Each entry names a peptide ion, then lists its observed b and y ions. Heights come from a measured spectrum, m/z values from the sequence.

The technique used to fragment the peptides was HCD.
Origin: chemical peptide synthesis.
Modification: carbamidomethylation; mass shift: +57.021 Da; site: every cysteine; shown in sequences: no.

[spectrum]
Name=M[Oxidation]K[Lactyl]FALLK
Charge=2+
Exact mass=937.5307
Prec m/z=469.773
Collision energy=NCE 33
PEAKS
Ion at 147.113, int. 1000 <y_1>; Ion at 591.386, int. 858 <y_5>; Ion at 260.197, int. 671 <y_2>; Ion at 444.318, int. 465 <y_4>;
Ion at 566.264, int. 356 <b_4>; Ion at 348.159, int. 354 <b_2>; Ion at 495.227, int. 295 <b_3>; Ion at 373.281, int. 276 <y_3>;
Ion at 791.503, int. 190 <y_6>; Ion at 679.348, int. 98 <b_5>; Ion at 296.197, int. 81 <y_5²⁺>; Ion at 396.255, int. 38 <y_6²⁺>;
Ion at 792.432, int. 7 <b_6>

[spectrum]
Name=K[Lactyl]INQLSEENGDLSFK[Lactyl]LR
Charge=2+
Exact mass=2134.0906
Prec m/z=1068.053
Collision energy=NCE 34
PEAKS
Ion at 175.119, int. 1000 <y_1>; Ion at 314.207, int. 645 <b_2>; Ion at 835.504, int. 259 <y_6>; Ion at 428.250, int. 222 <b_3>;
Ion at 556.309, int. 173 <b_4>; Ion at 722.420, int. 156 <y_5>; Ion at 488.319, int. 120 <y_3>; Ion at 1007.552, int. 114 <y_8>;
Ion at 288.203, int. 112 <y_2>; Ion at 1466.712, int. 107 <y_12>; Ion at 1250.638, int. 95 <y_10>; Ion at 1121.595, int. 87 <y_9>;
Ion at 635.388, int. 72 <y_4>

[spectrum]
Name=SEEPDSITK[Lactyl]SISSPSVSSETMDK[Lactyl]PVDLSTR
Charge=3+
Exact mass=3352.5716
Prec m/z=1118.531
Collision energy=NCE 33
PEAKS
Ion at 787.431, int. 1000 <y_7>; Ion at 987.547, int. 353 <y_8>; Ion at 476.283, int. 269 <y_4>; Ion at 1102.574, int. 268 <y_9>;
Ion at 1334.662, int. 238 <y_11>; Ion at 1233.614, int. 233 <y_10>; Ion at 591.310, int. 205 <y_5>; Ion at 175.119, int. 186 <y_1>;
Ion at 363.199, int. 159 <y_3>; Ion at 217.082, int. 149 <b_2>; Ion at 1550.737, int. 121 <y_13>; Ion at 758.320, int. 121 <b_7>

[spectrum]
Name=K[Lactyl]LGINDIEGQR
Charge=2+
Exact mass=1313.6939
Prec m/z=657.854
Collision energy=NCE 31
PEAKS
Ion at 1001.501, int. 1000 <y_9>; Ion at 175.119, int. 775 <y_1>; Ion at 371.229, int. 752 <b_3>; Ion at 1114.585, int. 496 <y_10>;
Ion at 314.207, int. 472 <b_2>; Ion at 602.326, int. 420 <y_5>; Ion at 831.396, int. 358 <y_7>; Ion at 944.480, int. 229 <y_8>;
Ion at 489.242, int. 221 <y_4>; Ion at 360.199, int. 199 <y_3>; Ion at 416.201, int. 150 <y_7²⁺>; Ion at 484.313, int. 119 <b_4>;
Ion at 303.178, int. 98 <y_2>; Ion at 717.353, int. 74 <y_6>; Ion at 557.796, int. 47 <y_10²⁺>; Ion at 472.743, int. 41 <y_8²⁺>;
Ion at 955.509, int. 14 <b_8>

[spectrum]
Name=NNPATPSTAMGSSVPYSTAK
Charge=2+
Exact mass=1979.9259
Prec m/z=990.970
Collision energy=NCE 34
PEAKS
Ion at 666.346, int. 1000 <y_6>; Ion at 229.093, int. 315 <b_2>; Ion at 1483.710, int. 311 <y_15>; Ion at 147.113, int. 272 <y_1>;
Ion at 326.146, int. 165 <b_3>; Ion at 406.230, int. 147 <y_4>; Ion at 996.500, int. 134 <y_10>; Ion at 218.150, int. 133 <y_2>;
Ion at 765.414, int. 132 <y_7>; Ion at 1127.540, int. 111 <y_11>

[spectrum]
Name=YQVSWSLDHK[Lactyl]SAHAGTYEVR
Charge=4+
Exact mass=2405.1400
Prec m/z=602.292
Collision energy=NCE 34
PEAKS
Ion at 871.926, int. 1000 <y_15²⁺>; Ion at 292.129, int. 924 <b_2>; Ion at 795.400, int. 830 <y_7>; Ion at 724.362, int. 748 <y_6>;
Ion at 274.187, int. 680 <y_2>; Ion at 175.119, int. 587 <y_1>; Ion at 714.355, int. 502 <y_12²⁺>; Ion at 1090.528, int. 477 <y_10>;
Ion at 771.868, int. 439 <y_13²⁺>; Ion at 932.458, int. 354 <y_8>; Ion at 672.657, int. 294 <y_17³⁺>; Ion at 1008.482, int. 289 <y_17²⁺>;
Ion at 828.410, int. 279 <y_14²⁺>; Ion at 645.826, int. 258 <y_11²⁺>; Ion at 466.733, int. 232 <y_8²⁺>; Ion at 1003.496, int. 215 <y_9>;
Ion at 643.646, int. 208 <y_16³⁺>; Ion at 964.966, int. 205 <y_16²⁺>; Ion at 1290.644, int. 184 <y_11>; Ion at 581.620, int. 176 <y_15³⁺>;
Ion at 566.293, int. 153 <y_4>; Ion at 667.341, int. 107 <y_5>; Ion at 545.767, int. 99 <y_10²⁺>; Ion at 705.680, int. 99 <y_18³⁺>;
Ion at 702.333, int. 82 <b_11²⁺>; Ion at 391.198, int. 73 <b_3>; Ion at 403.230, int. 58 <y_3>; Ion at 552.609, int. 43 <y_14³⁺>;
Ion at 476.572, int. 40 <y_12³⁺>; Ion at 514.915, int. 37 <y_13³⁺>; Ion at 478.230, int. 37 <b_4>; Ion at 1427.703, int. 36 <y_12>;
Ion at 864.425, int. 34 <b_7>; Ion at 1542.729, int. 30 <y_13>

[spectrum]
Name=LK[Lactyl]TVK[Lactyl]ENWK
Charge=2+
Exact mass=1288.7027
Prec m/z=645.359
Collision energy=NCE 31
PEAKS
Ion at 976.510, int. 1000 <y_7>; Ion at 314.207, int. 539 <b_2>; Ion at 776.394, int. 420 <y_5>; Ion at 576.278, int. 368 <y_4>;
Ion at 147.113, int. 214 <y_1>; Ion at 875.462, int. 192 <y_6>; Ion at 447.235, int. 147 <y_3>; Ion at 415.255, int. 141 <b_3>;
Ion at 588.817, int. 102 <y_8²⁺>; Ion at 1176.626, int. 86 <y_8>; Ion at 333.192, int. 76 <y_2>; Ion at 438.235, int. 39 <y_6²⁺>;
Ion at 422.245, int. 19 <b_6²⁺>; Ion at 388.701, int. 16 <y_5²⁺>; Ion at 514.324, int. 9 <b_4>; Ion at 1143.604, int. 4 <b_8>

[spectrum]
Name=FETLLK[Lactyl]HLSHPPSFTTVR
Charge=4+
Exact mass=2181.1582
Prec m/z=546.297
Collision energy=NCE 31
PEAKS
Ion at 452.748, int. 1000 <y_8²⁺>; Ion at 175.119, int. 608 <y_1>; Ion at 277.118, int. 431 <b_2>; Ion at 636.023, int. 403 <y_16³⁺>;
Ion at 807.436, int. 389 <y_7>; Ion at 689.865, int. 366 <y_12²⁺>; Ion at 904.489, int. 305 <y_8>; Ion at 460.246, int. 280 <y_12³⁺>;
Ion at 679.037, int. 255 <y_17³⁺>; Ion at 789.923, int. 214 <y_13²⁺>; Ion at 404.222, int. 190 <y_7²⁺>; Ion at 621.336, int. 184 <y_11²⁺>;
Ion at 564.646, int. 177 <y_14³⁺>; Ion at 710.383, int. 147 <y_6>; Ion at 602.340, int. 146 <y_15³⁺>; Ion at 476.283, int. 134 <y_4>;
Ion at 378.166, int. 122 <b_3>; Ion at 846.465, int. 112 <y_14²⁺>; Ion at 274.187, int. 101 <y_2>; Ion at 804.450, int. 90 <b_6>;
Ion at 526.951, int. 75 <y_13³⁺>; Ion at 564.793, int. 66 <y_10²⁺>; Ion at 1041.548, int. 53 <y_9>; Ion at 571.316, int. 45 <b_9²⁺>;
Ion at 1128.580, int. 40 <y_10>; Ion at 375.235, int. 39 <y_3>; Ion at 688.372, int. 26 <b_11²⁺>; Ion at 402.729, int. 25 <b_6²⁺>;
Ion at 954.996, int. 25 <b_16²⁺>; Ion at 853.949, int. 24 <b_14²⁺>; Ion at 188.121, int. 20 <y_3²⁺>; Ion at 1141.625, int. 19 <b_9>;
Ion at 1241.664, int. 12 <y_11>; Ion at 941.509, int. 11 <b_7>